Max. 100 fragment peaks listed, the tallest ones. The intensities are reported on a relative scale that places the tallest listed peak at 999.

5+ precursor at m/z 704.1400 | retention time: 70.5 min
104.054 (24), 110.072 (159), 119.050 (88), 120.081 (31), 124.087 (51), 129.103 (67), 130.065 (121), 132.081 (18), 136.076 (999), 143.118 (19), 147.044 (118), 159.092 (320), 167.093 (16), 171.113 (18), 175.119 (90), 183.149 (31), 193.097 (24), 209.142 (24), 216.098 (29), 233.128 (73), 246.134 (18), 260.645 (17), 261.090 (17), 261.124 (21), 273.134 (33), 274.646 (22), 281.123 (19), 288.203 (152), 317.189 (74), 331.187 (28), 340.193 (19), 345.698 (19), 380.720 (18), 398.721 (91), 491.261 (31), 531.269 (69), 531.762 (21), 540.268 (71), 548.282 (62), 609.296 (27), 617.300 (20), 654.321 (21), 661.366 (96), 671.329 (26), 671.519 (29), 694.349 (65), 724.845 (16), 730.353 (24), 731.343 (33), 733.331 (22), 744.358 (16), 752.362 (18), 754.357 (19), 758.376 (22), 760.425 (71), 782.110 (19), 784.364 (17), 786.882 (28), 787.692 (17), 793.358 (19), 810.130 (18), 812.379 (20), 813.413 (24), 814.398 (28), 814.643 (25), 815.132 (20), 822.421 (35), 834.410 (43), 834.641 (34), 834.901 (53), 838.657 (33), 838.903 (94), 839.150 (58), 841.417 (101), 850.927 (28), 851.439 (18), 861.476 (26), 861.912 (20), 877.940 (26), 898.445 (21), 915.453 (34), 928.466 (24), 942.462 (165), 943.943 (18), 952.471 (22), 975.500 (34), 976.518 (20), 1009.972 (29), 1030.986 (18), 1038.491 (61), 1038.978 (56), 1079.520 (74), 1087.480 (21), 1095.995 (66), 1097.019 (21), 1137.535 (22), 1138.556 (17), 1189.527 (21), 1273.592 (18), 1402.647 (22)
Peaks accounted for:
immonium M: 104.054
immonium H: 110.072
immonium F: 120.081
immonium Y: 136.076
int(GI-CO): 143.118
immonium W: 159.092
int(GI): 171.113
y1: 175.119
int(TN): 216.098
a2: 233.128
int(ME): 261.090
b2: 261.124
y2: 288.203
y8-H2O^2: 531.269
y8-NH3^2: 531.762
y8^2: 540.268
y14^3: 654.321
y26^5: 671.519
y5: 694.349
y10^2: 730.353
y11^2: 786.882
y6: 841.417
y12^2: 850.927
y13^2: 915.453
y7: 942.462
y15^2: 1038.491
y8: 1079.520
y16-NH3^2: 1087.480
y16^2: 1095.995
y9: 1273.592
Possible sequences:
1) YPIEHGIVTNW(+15.99)DDMEKIWH(+57.02)HTFYNELR: 0.35
2) none of these: 0.65
Precursor neutral mass: 3515.664 Da

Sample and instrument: The sample was taken from Homo sapiens. Experimental condition: run type: fraction series; material: kidney cortex biopsy, pooled; fraction: gel slice 15. Protease for the digest: trypsin. Tandem mass spectra were obtained on Q Exactive HF.